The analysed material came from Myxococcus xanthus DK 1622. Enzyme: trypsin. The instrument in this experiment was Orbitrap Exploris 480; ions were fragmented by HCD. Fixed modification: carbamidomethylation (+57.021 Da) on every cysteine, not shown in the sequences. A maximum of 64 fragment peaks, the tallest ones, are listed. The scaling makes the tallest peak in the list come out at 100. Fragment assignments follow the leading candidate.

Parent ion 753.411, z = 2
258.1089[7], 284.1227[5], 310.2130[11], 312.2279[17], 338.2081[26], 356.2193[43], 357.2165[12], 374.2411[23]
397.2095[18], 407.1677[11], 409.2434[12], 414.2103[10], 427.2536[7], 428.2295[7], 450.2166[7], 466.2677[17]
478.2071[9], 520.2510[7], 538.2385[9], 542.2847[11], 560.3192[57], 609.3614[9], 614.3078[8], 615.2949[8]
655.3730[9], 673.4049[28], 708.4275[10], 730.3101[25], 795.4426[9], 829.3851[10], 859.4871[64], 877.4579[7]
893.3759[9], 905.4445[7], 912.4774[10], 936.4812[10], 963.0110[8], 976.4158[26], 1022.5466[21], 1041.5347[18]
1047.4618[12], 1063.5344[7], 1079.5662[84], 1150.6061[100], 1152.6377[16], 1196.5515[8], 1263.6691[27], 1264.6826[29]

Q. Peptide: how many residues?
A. 12 residues.

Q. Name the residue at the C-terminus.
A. The residue is lysine (K).

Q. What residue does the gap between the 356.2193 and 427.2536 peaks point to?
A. The interval measures 71.0343 and matches alanine (A), residue mass 71.0371.

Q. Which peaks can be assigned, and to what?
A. 374.2411 = y3, 560.3192 = y4, 673.4049 = y5, 859.4871 = y6, 1022.5466 = y7, 1079.5662 = y8, 1150.6061 = y9, 356.2193 = b3, 427.2536 = b4, 357.2165 = y3-NH3, 338.2081 = b3-H2O, 409.2434 = b4-H2O, 466.2677 = b5-H2O, 428.2295 = int. IWQ, 478.2071 = int. AGYW, 614.3078 = int. WIWQ

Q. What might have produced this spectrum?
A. ELIAGYWIWQVK [95%]

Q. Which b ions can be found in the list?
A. b3 and b4.